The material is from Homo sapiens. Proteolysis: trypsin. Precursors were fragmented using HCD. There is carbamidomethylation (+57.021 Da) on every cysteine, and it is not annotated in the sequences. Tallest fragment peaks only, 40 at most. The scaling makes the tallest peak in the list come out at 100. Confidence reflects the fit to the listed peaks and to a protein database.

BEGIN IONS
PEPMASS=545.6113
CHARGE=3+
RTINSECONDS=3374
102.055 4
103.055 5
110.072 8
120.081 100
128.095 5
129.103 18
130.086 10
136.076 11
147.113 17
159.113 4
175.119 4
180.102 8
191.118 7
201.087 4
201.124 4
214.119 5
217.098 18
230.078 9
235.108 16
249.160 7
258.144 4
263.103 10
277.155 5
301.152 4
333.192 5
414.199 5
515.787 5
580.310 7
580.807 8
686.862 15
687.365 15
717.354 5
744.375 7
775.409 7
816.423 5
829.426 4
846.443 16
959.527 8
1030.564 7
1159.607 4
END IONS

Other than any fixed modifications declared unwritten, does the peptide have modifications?
None to report.

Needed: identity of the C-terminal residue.
K, lysine.

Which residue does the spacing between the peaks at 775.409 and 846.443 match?
Peak-to-peak difference 71.034; matches alanine (A), residue mass 71.037.

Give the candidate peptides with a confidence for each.
FDGGVEAIATRQNEK (0.99)

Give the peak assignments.
102.055 → immonium E
120.081 → immonium F
129.103 → y1-H2O+
130.086 → y1-NH3+
147.113 → y1+
201.087 → int EA
214.119 → int GGV
230.078 → int DGG
235.108 → a2+
258.144 → y2-H2O+
263.103 → b2+
515.787 → y9++
580.310 → y10++
580.807 → y10++ 13C
686.862 → y13++
687.365 → y13++ 13C
744.375 → y14++
775.409 → y6+
846.443 → y7+
959.527 → y8+
1030.564 → y9+
1159.607 → y10+

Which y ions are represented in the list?
y1, y6, y7, y8, y9, y10, y13 and y14.

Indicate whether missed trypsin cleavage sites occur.
No cut occurred after R11, so the count is 1.

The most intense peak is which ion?
You are looking at immonium F at m/z 120.081, which corresponds to the immonium ion of phenylalanine.